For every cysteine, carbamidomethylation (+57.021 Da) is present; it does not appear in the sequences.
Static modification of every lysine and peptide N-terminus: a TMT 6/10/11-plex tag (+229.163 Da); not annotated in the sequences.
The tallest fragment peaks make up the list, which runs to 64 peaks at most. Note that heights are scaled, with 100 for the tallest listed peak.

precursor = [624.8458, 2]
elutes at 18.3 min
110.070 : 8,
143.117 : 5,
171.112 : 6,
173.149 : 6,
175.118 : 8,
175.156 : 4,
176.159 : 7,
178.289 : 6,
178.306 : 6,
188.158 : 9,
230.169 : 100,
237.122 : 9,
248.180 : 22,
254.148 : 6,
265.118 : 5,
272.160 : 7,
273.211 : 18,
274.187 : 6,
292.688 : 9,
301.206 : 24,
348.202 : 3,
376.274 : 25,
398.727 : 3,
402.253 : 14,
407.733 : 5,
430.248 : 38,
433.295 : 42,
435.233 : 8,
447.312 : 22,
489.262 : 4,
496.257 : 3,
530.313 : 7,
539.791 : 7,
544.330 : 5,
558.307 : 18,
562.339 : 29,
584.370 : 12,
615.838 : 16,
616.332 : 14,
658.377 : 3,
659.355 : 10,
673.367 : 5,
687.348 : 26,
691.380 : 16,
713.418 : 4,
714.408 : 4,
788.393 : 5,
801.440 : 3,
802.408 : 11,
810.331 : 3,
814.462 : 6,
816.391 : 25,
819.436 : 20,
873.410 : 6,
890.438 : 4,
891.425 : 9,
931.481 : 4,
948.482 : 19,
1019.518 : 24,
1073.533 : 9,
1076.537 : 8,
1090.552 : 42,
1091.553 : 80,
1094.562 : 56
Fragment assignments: tag ion at 230.169, a_1 at 273.211, b_1 at 301.206, y_1 at 376.274, a_2 at 402.253, b_2 at 430.248, y_2 at 433.295, a_3 at 530.313, y_3-H2O at 544.330, b_3 at 558.307, y_3 at 562.339, parent-H2O++ at 615.838, parent-NH3++ at 616.332, a_4 at 659.355, y_4-H2O at 673.367, b_4 at 687.348, y_4 at 691.380, a_5 at 788.393, y_5-NH3 at 802.408, b_5 at 816.391, y_5 at 819.436, b_6 at 873.410, y_6 at 948.482
Top hit: AEQEEGK
ID confidence: 99%
Competing matches: none close
Mods: only the fixed ones; Molecular formula: C47[13C]8H91N11[15N]2O19; Matched intensity: 52%; Bond coverage: 6 of 6; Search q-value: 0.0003; Stretches of unproven order: none

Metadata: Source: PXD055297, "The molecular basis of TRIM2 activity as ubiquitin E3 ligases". The study covers Homo sapiens and Mus musculus. Sample details: method: TMT isobaric labelling, high pH reversed-phase fractionation, nanoLC-MS/MS DDA; fraction: fraction 3. The proteins had been digested by trypsin. The fragmentation method was HCD.